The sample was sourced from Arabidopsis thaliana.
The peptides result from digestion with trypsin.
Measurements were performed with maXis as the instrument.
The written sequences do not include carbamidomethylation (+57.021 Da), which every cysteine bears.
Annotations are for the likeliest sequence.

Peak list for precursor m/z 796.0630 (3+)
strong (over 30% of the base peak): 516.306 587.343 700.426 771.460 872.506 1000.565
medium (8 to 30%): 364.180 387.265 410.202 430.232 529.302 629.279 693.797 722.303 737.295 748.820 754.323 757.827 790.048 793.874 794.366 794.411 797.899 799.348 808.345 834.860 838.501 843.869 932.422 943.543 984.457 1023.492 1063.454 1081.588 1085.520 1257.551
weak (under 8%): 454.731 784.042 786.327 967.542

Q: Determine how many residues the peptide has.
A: Residue count: 22.

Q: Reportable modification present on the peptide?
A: No modifications to list.

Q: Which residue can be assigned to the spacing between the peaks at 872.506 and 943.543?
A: Observed 71.037, residue mass 71.037, matched to alanine (A).

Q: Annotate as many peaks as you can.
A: 387.265 -> y3 +IVR, 516.306 -> y4 +E, 587.343 -> y5 +A, 700.426 -> y6 +I, 771.460 -> y7 +A, 872.506 -> y8 +T, 943.543 -> y9 +A, 1000.565 -> y10 +G, 984.457 -> b8, 1257.551 -> b11 +TGD, 629.279 -> b11++, 693.797 -> b12++ +E, 722.303 -> b13++ +G, 757.827 -> b14++ +A, 808.345 -> b15++ +T, 843.869 -> b16++ +A, 748.820 -> b14-H2O++, 799.348 -> b15-H2O++, 834.860 -> b16-H2O++, 790.048 -> precursor-H2O+++

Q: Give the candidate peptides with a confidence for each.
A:
* VLQFHNNMTGDEGATAIAEIVR	99%